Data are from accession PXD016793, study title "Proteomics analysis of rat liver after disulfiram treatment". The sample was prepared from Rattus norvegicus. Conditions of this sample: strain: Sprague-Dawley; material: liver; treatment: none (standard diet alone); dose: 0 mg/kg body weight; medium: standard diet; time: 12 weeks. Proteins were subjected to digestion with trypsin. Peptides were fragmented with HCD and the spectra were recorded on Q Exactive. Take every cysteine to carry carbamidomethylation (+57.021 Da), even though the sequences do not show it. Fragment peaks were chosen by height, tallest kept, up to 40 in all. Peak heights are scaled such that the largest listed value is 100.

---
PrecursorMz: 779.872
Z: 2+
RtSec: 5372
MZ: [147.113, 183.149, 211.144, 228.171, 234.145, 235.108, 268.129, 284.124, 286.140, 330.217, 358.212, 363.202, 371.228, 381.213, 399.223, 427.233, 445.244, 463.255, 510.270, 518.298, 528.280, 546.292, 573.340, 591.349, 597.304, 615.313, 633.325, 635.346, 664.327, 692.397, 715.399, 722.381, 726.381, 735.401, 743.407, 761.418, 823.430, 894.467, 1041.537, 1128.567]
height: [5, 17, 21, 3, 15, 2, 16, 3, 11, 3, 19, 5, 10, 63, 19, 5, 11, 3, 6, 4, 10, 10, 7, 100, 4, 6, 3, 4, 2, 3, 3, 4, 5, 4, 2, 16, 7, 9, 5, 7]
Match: EATESFATSPLSYR (0.90)
Modifications: none; Elemental formula: C68H103N17O25; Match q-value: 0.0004; Protein: Pyruvate kinase PKLR (Pklr, P12928); Organism: Rattus norvegicus; Precursor neutral mass: 1557.729 Da
Matched peaks: 894.467 (y8) | 823.430 (y7) | 1128.567 (y10) | 1041.537 (y9) | 722.381 (y6) | 635.346 (y5) | 284.124 (b3-H2O)